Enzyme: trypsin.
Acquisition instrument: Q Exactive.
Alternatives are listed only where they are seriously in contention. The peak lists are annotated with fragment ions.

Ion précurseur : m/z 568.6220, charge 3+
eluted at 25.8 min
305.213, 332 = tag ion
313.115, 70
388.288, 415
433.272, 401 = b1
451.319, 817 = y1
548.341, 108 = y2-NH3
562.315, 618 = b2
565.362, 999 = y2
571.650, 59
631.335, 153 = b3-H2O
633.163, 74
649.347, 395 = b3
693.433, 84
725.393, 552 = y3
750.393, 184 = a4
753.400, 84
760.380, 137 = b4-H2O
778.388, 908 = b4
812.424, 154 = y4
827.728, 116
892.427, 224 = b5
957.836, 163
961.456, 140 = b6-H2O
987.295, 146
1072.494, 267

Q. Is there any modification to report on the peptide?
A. Yes, record a TMTpro tag on the N-terminus, carbamidomethylation on C7 and a TMTpro tag on K9.

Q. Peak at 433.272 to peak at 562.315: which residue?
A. gap=129.043; residue=glutamate (E); residue mass=129.043

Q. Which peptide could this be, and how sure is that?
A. (+304.21)-QESENSC(+57.02)NK(+304.21)
Confidence: 99%
Competing matches: -

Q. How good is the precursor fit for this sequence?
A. Theoretical m/z = 568.6220, thus error = 0.0 ppm.

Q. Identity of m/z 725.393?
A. At m/z 725.393 the ion is y3, which denotes the last 3 residues (CNK), charge 1+.